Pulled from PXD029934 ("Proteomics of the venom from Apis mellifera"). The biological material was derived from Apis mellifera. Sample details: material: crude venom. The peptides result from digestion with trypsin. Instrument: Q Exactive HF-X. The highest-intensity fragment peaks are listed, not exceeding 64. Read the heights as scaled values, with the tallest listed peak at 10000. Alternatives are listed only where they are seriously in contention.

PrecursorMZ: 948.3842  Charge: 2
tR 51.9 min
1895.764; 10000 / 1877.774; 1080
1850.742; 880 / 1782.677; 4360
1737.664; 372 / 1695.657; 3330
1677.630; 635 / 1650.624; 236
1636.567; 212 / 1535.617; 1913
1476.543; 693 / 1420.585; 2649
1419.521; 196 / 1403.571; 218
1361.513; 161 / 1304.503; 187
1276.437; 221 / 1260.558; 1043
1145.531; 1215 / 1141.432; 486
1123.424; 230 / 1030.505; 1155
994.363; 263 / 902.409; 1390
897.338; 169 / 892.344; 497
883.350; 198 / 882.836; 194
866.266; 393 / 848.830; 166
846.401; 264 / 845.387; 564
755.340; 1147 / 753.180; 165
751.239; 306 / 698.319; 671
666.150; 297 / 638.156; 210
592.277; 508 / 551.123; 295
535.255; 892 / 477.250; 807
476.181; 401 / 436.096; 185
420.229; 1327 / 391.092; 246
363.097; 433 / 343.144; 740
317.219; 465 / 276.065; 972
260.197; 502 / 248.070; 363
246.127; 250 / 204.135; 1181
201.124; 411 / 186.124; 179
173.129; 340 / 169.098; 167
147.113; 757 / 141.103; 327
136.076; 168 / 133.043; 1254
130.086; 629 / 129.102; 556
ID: LSC[+57.0215]DC[+57.0215]DDKFYD[+57.0215]C[+57.0215]LK [0.70]
Annotation: y1 = 147.113; y2 = 260.197; y3 = 420.229; y4 = 592.277; y5 = 755.340; y6 = 902.409; y7 = 1030.505; y8 = 1145.531; y9 = 1260.558; y10 = 1420.585; y11 = 1535.617; y12 = 1695.657; y13 = 1782.677; b2 = 201.124; b4 = 476.181; b6 = 751.239; b7 = 866.266; b8 = 994.363; b9 = 1141.432; b10 = 1304.503; b11 = 1476.543; b12 = 1636.567; y1-H2O = 129.102; y1-NH3 = 130.086; y10-NH3 = 1403.571; y12-H2O = 1677.630; y13-H2O++ = 882.836; b3-H2O = 343.144; b9-H2O = 1123.424; a2 = 173.129; precursor = 1895.764; SC[+57.0215] internal = 248.070; C[+57.0215]D internal = 276.065; SC[+57.0215]D internal = 363.097; DC[+57.0215]D internal = 391.092; C[+57.0215]DC[+57.0215] internal = 436.096; C[+57.0215]DC[+57.0215]D internal = 551.123; Imm-C(cam) = 133.043; Imm-Y = 136.076